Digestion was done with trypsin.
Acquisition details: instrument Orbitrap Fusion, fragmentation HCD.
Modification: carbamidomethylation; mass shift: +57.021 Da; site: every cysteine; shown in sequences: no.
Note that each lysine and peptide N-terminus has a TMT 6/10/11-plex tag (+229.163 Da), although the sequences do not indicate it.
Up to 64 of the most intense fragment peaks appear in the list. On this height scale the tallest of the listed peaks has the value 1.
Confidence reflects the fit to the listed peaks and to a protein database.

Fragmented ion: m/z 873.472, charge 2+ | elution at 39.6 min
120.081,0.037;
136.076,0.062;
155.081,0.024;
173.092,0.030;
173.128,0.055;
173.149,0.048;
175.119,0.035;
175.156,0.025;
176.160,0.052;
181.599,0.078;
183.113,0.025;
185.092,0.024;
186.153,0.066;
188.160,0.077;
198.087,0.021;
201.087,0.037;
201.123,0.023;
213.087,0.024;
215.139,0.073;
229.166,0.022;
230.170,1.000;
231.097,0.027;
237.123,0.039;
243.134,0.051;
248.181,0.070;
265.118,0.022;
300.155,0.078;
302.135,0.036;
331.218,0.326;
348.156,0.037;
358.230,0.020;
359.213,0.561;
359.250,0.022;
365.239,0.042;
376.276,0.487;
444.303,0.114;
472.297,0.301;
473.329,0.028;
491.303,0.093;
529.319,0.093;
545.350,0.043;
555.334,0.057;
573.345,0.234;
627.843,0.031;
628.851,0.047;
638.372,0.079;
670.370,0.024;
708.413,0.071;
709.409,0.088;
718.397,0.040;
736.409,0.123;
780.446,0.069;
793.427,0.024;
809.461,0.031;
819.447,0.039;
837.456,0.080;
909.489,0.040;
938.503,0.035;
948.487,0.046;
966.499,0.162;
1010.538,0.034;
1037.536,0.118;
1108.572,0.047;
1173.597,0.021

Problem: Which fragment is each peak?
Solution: y1 = 376.28; y2 = 491.30; y3 = 638.37; y4 = 709.41; y5 = 780.45; y6 = 909.49; y7 = 1010.54; y8 = 1173.60; b1 = 359.21; b2 = 472.30; b3 = 573.35; b4 = 736.41; b5 = 837.46; b6 = 966.50; b7 = 1037.54; b8 = 1108.57; y1-NH3 = 359.25; b3-H2O = 555.33; b4-H2O = 718.40; b5-H2O = 819.45; b6-H2O = 948.49; a1 = 331.22; a2 = 444.30; a3 = 545.35; a4 = 708.41; a5 = 809.46; a6 = 938.50; int(EA-CO) = 173.09; int(EA) = 201.09; int(TE-H2O) = 213.09; int(LT) = 215.14; int(TE) = 231.10; int(TY-CO) = 237.12; int(TY) = 265.12; int(TEA) = 302.14; F immonium = 120.08; Y immonium = 136.08; tag ion = 230.17

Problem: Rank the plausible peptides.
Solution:
1) ELTYTEAAFDK (very strong)

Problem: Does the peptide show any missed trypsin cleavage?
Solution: There are none.

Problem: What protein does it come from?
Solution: Phospholipase A2 (Pla2g4e, A0A8I6AKA4), residues 855 to 865.

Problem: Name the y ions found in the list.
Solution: y1, y2, y3, y4, y5, y6, y7 and y8.